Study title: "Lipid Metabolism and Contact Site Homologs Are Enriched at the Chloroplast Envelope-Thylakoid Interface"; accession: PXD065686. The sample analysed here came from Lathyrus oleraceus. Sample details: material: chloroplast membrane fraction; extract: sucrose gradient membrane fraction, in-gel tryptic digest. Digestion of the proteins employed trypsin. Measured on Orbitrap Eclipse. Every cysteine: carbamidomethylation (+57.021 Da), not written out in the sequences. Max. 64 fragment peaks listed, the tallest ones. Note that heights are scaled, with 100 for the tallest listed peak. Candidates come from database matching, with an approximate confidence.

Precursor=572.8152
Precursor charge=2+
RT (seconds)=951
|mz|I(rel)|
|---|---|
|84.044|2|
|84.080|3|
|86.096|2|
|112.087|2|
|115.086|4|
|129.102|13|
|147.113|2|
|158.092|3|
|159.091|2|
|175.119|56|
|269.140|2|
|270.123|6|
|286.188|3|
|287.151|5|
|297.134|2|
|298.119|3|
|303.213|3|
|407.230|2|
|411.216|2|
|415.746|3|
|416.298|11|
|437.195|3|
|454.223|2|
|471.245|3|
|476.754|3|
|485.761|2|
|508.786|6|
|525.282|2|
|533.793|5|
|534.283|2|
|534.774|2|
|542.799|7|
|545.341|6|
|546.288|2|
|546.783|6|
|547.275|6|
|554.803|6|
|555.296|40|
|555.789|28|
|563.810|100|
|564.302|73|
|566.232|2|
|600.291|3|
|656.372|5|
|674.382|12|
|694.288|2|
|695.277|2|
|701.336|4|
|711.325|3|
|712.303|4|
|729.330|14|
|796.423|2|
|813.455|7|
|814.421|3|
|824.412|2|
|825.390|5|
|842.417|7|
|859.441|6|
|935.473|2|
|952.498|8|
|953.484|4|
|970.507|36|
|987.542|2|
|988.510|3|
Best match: QWREELKR
Confidence: 99%
Theoretical neutral mass: 1143.6149 Da | Intensity explained: 73% | Bond coverage: 7 of 7 | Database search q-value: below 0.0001 | Measured neutral mass: 1143.616 Da
Labelled peaks:
m/z 84.04: immonium E-H2O
m/z 84.08: immonium K-NH3
m/z 86.10: immonium L/I
m/z 112.09: immonium R-NH3
m/z 158.09: y(1)-NH3
m/z 159.09: immonium W
m/z 175.12: y(1)
m/z 286.19: y(2)-NH3
m/z 287.15: a(2)
m/z 297.13: b(2)-H2O
m/z 298.12: b(2)-NH3
m/z 303.21: y(2)
m/z 407.23: y(6)-NH3^2+
m/z 415.75: y(6)^2+
m/z 416.30: y(3)
m/z 454.22: b(3)-NH3
m/z 471.25: b(3)
m/z 476.75: b(7)-H2O^2+
m/z 485.76: b(7)^2+
m/z 508.79: y(7)^2+
m/z 545.34: y(4)
m/z 563.81: prec-H2O^2+
m/z 564.30: prec-NH3^2+
m/z 600.29: b(4)
m/z 656.37: y(5)-H2O
m/z 674.38: y(5)
m/z 701.34: a(5)
m/z 711.33: b(5)-H2O
m/z 712.30: b(5)-NH3
m/z 729.33: b(5)
m/z 813.46: y(6)-NH3
m/z 814.42: a(6)
m/z 824.41: b(6)-H2O
m/z 825.39: b(6)-NH3
m/z 842.42: b(6)
m/z 952.50: b(7)-H2O
m/z 953.48: b(7)-NH3
m/z 970.51: b(7)